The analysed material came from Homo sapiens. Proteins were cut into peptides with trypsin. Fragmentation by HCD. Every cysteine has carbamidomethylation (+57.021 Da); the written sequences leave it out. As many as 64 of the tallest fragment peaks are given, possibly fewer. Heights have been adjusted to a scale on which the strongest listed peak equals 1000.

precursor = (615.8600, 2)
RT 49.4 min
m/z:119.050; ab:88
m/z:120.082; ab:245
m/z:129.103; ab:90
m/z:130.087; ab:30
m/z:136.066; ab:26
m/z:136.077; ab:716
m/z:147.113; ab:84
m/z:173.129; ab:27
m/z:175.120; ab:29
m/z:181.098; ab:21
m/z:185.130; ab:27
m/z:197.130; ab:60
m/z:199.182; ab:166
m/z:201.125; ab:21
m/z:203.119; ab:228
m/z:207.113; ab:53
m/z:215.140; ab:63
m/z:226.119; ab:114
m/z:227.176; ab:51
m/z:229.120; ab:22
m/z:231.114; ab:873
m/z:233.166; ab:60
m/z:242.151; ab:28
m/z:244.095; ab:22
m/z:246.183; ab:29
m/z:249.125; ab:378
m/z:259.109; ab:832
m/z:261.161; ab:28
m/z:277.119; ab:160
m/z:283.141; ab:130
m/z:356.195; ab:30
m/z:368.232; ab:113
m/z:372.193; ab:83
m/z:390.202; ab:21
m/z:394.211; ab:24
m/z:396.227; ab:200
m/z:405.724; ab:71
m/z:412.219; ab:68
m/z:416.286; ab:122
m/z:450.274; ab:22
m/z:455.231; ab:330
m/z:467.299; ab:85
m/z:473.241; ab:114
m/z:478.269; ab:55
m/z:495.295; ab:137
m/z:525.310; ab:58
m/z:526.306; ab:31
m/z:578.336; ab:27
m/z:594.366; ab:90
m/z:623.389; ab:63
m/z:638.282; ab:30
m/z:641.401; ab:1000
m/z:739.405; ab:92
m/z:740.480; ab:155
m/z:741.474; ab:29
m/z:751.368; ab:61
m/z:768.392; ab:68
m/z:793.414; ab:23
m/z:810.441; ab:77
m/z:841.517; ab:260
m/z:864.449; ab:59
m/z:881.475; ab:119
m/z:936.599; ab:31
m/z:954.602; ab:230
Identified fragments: y1 (147.113), y2 (246.183), y4 (416.286), y6 (641.401), y7 (740.480), y8 (841.517), y9 (954.602), b2 (277.119), b3 (390.202), y1-H2O (129.103), y1-NH3 (130.087), y9-H2O (936.599), b2-H2O (259.109), b3-H2O (372.193), b4-H2O (473.241), a2 (249.125), internal-TV-CO (173.129), internal-VP (197.130), internal-TV (201.125), internal-LT (215.140), internal-PQ (226.119), internal-FL-CO (233.166), internal-FL (261.161), internal-PQG (283.141), internal-PQGL (396.227), internal-PQGLV (495.295), immonium F (120.082)
Plausible peptides:
  (ac)-SFLTVPQGLVK: confident, 99%
Formula: C58H95N13O16
Calculated mass: 1229.7020 Da
Precursor error: +2.8 ppm
Explained intensity: 54%
Measured neutral mass: 1229.705 Da
Order not fixed by the main ion series: S1-F2, P6-Q7, G8-L9